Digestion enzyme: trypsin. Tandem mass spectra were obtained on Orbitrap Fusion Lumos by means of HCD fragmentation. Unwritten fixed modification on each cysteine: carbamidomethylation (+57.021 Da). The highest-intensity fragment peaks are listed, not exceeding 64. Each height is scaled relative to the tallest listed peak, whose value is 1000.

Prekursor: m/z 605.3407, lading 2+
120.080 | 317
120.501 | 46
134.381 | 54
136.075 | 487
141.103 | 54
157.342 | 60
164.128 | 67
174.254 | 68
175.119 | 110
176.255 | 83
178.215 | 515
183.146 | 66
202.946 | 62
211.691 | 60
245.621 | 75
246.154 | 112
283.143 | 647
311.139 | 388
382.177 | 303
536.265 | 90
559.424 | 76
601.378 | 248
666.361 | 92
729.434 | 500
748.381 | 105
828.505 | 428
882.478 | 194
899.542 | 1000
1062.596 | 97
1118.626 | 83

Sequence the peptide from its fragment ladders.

The neutral mass calculated from the precursor m/z 605.3407 and charge 2+ is 1208.667 Da.

y ladder (C-terminus first), start = water + proton (19.018):
y1 175.119: +156.101 = R
y2 246.154: +71.035 = A
y ion 601.378: +355.224 = a gap, left open
y ion 729.434: +128.056 = Q
y ion 828.505: +99.071 = V
y ion 899.542: +71.037 = A
y ion 1062.596: +163.054 = Y
Intact peptide (MH+) less the final y ion: 147.08 = F

b ions, from the N-terminus, starting at a proton (1.007):
b2 311.139: +310.132 = a gap that could be F + Y
b3 382.177: +71.038 = A

So far the sequence reads FYAVQ[355.224]AR, with masses in place of the unread parts.

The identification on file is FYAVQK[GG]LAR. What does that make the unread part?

K[GG]L weighs 355.222, for the gap of 355.224.
Peptide mass: 1208.667 Da (calculated).

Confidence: almost certain
Assignments: Imm-F = 120.080, Imm-Y = 136.075, y1 = 175.119, y2 = 246.154, a2 = 283.143, b2 = 311.139, b3 = 382.177, y4 = 601.378, y5 = 729.434, y6 = 828.505, y7 = 899.542, y8 = 1062.596